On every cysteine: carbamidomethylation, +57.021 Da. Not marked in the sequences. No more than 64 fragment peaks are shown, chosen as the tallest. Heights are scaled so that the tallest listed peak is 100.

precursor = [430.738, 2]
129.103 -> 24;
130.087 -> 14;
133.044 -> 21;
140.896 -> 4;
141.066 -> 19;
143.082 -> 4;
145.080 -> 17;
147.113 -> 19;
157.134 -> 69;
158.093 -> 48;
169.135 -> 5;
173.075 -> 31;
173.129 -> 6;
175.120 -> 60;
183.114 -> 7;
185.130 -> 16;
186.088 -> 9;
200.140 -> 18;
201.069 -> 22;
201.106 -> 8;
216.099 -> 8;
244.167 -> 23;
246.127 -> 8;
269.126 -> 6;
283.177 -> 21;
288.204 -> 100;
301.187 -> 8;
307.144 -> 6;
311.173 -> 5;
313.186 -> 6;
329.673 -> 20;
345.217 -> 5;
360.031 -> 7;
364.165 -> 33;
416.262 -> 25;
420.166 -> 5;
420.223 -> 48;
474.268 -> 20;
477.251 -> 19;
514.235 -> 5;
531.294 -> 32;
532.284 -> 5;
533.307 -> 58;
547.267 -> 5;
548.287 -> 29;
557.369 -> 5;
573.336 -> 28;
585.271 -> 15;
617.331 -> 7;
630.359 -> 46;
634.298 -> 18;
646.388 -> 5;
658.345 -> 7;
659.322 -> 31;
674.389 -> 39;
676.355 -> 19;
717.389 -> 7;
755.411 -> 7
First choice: ALQALGCK (very strong, 99%)
Elemental formula: C36H65N11O11S; Calculated mass: 859.4586 Da; Share of listed intensity explained: 26%; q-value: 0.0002; Observed mass: 859.461 Da; Order taken from the database: A1-L2
Peak annotations:
129.103 -> 24 [y1-H2O];
130.087 -> 14 [y1-NH3];
133.044 -> 21 [Imm-C(cam)];
140.896 -> 4 [unassigned];
141.066 -> 19 [unassigned];
143.082 -> 4 [unassigned];
145.080 -> 17 [unassigned];
147.113 -> 19 [y1];
157.134 -> 69 [a2];
158.093 -> 48 [unassigned];
169.135 -> 5 [unassigned];
173.075 -> 31 [unassigned];
173.129 -> 6 [unassigned];
175.120 -> 60 [unassigned];
183.114 -> 7 [unassigned];
185.130 -> 16 [b2];
186.088 -> 9 [unassigned];
200.140 -> 18 [unassigned];
201.069 -> 22 [unassigned];
201.106 -> 8 [unassigned];
216.099 -> 8 [unassigned];
244.167 -> 23 [unassigned];
246.127 -> 8 [unassigned];
269.126 -> 6 [unassigned];
283.177 -> 21 [unassigned];
288.204 -> 100 [unassigned];
301.187 -> 8 [unassigned];
307.144 -> 6 [y2];
311.173 -> 5 [unassigned];
313.186 -> 6 [b3];
329.673 -> 20 [unassigned];
345.217 -> 5 [unassigned];
360.031 -> 7 [unassigned];
364.165 -> 33 [y3];
416.262 -> 25 [unassigned];
420.166 -> 5 [unassigned];
420.223 -> 48 [unassigned];
474.268 -> 20 [unassigned];
477.251 -> 19 [y4];
514.235 -> 5 [unassigned];
531.294 -> 32 [unassigned];
532.284 -> 5 [unassigned];
533.307 -> 58 [unassigned];
547.267 -> 5 [unassigned];
548.287 -> 29 [y5];
557.369 -> 5 [unassigned];
573.336 -> 28 [unassigned];
585.271 -> 15 [unassigned];
617.331 -> 7 [unassigned];
630.359 -> 46 [unassigned];
634.298 -> 18 [unassigned];
646.388 -> 5 [unassigned];
658.345 -> 7 [unassigned];
659.322 -> 31 [y6-NH3];
674.389 -> 39 [unassigned];
676.355 -> 19 [y6];
717.389 -> 7 [unassigned];
755.411 -> 7 [unassigned]

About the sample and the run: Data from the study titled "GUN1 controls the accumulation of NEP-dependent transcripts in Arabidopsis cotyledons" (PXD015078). Organism: Arabidopsis thaliana. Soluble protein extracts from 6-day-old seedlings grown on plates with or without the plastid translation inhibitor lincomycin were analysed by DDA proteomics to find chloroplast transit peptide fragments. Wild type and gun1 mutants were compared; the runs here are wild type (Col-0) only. Experimental condition: strain: Col-0; genotype: wild type; material: seedlings (cotyledons); treatment: lincomycin; time: 6 days after sowing; extract: soluble protein fraction. Protease: trypsin. Which instrument? Q Exactive.